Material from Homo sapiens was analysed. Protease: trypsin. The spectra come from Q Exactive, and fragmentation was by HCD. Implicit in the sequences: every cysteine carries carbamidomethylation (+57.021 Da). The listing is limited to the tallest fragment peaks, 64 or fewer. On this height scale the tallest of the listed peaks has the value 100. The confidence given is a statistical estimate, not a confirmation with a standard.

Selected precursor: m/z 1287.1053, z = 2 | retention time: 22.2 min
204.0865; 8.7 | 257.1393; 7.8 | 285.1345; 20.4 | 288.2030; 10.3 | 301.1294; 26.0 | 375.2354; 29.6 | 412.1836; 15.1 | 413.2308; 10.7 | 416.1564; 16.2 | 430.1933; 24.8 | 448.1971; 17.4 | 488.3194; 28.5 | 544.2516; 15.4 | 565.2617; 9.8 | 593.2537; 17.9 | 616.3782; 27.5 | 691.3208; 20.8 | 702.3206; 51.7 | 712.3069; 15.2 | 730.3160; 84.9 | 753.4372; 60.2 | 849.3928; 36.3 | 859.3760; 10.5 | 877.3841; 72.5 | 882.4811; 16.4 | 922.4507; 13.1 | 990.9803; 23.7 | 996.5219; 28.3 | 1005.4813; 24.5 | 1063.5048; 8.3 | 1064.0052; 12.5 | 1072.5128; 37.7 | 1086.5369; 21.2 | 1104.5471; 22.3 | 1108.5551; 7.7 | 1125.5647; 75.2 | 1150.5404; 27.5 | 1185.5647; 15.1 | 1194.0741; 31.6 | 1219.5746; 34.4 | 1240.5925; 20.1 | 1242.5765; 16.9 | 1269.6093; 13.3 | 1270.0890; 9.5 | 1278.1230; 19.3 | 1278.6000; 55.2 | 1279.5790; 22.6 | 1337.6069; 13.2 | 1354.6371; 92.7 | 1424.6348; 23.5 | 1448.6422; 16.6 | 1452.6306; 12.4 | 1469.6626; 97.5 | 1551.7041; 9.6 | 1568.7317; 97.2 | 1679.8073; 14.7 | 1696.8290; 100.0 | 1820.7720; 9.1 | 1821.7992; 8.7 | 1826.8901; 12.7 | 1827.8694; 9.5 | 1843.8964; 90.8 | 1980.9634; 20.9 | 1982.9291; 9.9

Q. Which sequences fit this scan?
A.
1) ADKDYHFKVDNDENEHQLSLR: 99%

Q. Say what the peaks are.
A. 1696.83 is y14 | 1469.66 is y12 | 1568.73 is y13 | 1354.64 is y11 | 1843.90 is y15 | 730.32 is b6 | 1125.56 is y9 | 877.38 is b7 | 753.44 is y6 | 1278.60 is precursor-NH3++ | 702.32 is a6 | 1072.51 is y17++ | 849.39 is a7 | 1219.57 is b10 | 1194.07 is y19++ | 375.24 is y3 | 488.32 is y4 | 996.52 is y8 | 616.38 is y5 | 301.13 is internal-YH | 430.19 is b4 | 1005.48 is b8 | 990.98 is y16++ | 1104.55 is b9 | 1086.54 is b9-H2O | 1980.96 is y16 | 285.13 is internal-HF | 1240.59 is y10 | 593.25 is b5 | 448.20 is internal-YHF | 1242.58 is y20-H2O++ | 1448.64 is b12 | 882.48 is y7 | 416.16 is internal-DYH | 544.25 is internal-KDYH | 712.31 is b6-H2O | 412.18 is b4-H2O | 1185.56 is y19-NH3++ | 1679.81 is y14-NH3 | 1337.61 is y11-NH3 | 922.45 is y15++ | 1064.01 is y17-NH3++ | 1452.63 is y12-NH3 | 413.23 is internal-HFK | 859.38 is b7-H2O | 288.20 is y2 | 565.26 is a5 | 1551.70 is y13-NH3 | 1820.77 is b15 | 1063.50 is y17-H2O++ | 257.14 is internal-HF-CO